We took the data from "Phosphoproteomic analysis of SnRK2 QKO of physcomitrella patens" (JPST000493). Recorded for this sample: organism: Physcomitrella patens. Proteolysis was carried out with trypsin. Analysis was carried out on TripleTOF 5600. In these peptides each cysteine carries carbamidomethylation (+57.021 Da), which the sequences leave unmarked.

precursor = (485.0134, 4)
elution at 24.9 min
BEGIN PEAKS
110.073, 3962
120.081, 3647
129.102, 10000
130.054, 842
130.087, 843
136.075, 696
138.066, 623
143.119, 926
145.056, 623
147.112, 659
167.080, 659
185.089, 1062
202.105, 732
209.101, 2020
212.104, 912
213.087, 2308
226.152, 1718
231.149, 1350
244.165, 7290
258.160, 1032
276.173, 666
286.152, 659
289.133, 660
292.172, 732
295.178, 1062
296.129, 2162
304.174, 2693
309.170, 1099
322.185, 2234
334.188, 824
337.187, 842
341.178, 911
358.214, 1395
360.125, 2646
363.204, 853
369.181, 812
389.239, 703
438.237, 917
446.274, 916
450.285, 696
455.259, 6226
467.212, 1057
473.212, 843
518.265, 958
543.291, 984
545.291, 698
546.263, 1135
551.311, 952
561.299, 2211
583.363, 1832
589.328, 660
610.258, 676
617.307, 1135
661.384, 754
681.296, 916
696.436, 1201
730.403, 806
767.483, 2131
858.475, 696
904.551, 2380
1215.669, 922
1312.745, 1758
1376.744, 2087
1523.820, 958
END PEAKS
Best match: DGIKFPDM(+15.99)IHALKPNPK (0.99)
Modified residues: oxidation on M8
Monoisotopic mass: 1936.0241 Da
Error: +0.2 ppm
Intensity explained: 61%
Bonds covered: 11 of 16
Assigned peaks:
129.102: y1-H2O
244.165: y2
455.259: y4
110.073: imm. H
120.081: imm. F
360.125: int PDM(+15.99)
904.551: y8
213.087: int PD
561.299: b5
767.483: y7
1376.744: y12
583.363: y5
1312.745: y12-CH4SO
358.214: y3
696.436: y6
543.291: b5-H2O
1523.820: y13
551.311: y14(3+)
438.237: y4-NH3
212.104: int PN
341.178: y3-NH3
130.087: y1-NH3
473.212: int PDM(+15.99)I
450.285: int HALK
276.173: int KF
147.112: y1